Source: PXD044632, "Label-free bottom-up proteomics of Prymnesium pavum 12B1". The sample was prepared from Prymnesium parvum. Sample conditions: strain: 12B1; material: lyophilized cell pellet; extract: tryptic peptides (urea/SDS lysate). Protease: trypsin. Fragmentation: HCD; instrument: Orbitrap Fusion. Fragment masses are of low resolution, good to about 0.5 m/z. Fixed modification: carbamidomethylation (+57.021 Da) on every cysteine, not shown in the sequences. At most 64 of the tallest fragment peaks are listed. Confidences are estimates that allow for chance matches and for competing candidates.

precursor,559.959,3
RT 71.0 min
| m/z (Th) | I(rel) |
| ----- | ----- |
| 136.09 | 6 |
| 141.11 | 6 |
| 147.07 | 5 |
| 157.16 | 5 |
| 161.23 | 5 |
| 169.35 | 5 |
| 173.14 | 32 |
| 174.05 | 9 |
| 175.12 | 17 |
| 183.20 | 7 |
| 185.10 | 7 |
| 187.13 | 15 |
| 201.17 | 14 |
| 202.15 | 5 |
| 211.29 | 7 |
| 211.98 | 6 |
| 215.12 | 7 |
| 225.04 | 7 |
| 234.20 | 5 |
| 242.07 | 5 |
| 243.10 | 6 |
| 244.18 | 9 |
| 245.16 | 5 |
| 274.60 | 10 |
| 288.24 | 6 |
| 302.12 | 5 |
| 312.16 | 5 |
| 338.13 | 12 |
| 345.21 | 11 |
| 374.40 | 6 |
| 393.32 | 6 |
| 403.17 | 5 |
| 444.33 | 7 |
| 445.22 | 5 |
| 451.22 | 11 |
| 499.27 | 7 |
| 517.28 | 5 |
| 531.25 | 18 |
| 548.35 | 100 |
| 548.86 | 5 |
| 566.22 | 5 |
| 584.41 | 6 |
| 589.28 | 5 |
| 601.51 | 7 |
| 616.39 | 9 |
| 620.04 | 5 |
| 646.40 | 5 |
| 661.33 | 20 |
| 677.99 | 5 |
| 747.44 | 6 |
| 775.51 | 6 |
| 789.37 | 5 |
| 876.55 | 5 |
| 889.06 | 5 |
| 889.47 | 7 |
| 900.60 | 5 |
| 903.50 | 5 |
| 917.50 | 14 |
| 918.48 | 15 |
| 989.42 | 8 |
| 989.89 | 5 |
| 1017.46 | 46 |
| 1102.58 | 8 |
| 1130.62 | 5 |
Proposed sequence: STRPGFEGGQIPLYR, near certain
PTMs: none; Calculated mass: 1676.8635 Da; Matched intensity: 53%; Bonds covered: 10 of 14; From protein: Large ribosomal subunit protein uL15/eL18 domain-containing protein (AB1Y20_007127, A0AB34J2S0); Position in protein: 100-114; Taxon: Prymnesium parvum
Annotated peaks: 136.09: imm(Y), 157.16: y1-H2O, 173.14: b3²⁺, 175.12: y1, 274.60: y4²⁺, 338.13: y2, 345.21: b3, 451.22: y3, 499.27: b5, 531.25: y4-NH3 or y14³⁺, 548.35: y4, 646.40: b6, 661.33: y5, 775.51: b7, 789.37: y6, 889.47: b9, 903.50: y8, 1017.46: b10, 1102.58: a11, 1130.62: b11